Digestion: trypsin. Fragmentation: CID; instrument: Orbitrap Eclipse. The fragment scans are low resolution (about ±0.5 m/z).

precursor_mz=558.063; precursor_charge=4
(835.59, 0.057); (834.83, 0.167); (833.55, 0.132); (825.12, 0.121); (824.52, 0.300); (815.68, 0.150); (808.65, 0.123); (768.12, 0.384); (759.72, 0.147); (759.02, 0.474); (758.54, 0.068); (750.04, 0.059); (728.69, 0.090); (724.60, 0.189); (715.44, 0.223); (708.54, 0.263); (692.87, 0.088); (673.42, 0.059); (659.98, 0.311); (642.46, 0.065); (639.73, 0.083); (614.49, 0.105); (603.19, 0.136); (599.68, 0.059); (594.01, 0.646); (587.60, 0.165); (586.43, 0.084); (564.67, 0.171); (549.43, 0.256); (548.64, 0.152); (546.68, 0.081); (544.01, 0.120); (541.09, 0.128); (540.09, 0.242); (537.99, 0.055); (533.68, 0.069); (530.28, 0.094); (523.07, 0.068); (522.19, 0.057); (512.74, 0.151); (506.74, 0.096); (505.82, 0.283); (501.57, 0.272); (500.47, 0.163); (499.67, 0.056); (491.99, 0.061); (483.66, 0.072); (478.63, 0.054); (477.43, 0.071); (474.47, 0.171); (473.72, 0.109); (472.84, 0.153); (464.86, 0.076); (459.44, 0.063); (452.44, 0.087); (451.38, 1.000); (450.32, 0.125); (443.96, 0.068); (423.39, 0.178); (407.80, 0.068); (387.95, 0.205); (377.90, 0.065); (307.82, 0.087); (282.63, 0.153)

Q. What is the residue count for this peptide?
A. The peptide is 14 residues long.

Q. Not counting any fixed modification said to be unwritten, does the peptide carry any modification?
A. Modified: yes (a TMTpro tag on the N-terminus, carbamidomethylation on C4 and a TMTpro tag on K14).

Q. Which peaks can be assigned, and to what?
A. y(1) +K[+304.2071] = 451.38; y(2) +I = 564.67; y(8)++ = 642.46; y(10)++ +AT = 728.69; y(11)++ +C[+57.0215] = 808.65; b(2) +[+304.2071]-PV = 501.57; b(3) +I = 614.49; b(7)++ = 537.99; b(9)++ +ML = 659.98; b(10)++ +E = 724.60; b(11)++ +S = 768.12; b(12)++ +M = 833.55; b(11)-H2O++ = 759.02; b(12)-H2O++ = 824.52; y(1) isotope = 452.44

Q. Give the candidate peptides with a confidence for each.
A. [+304.2071]-PVIC[+57.0215]ATQMLESMIK[+304.2071]
Confidence: 0.99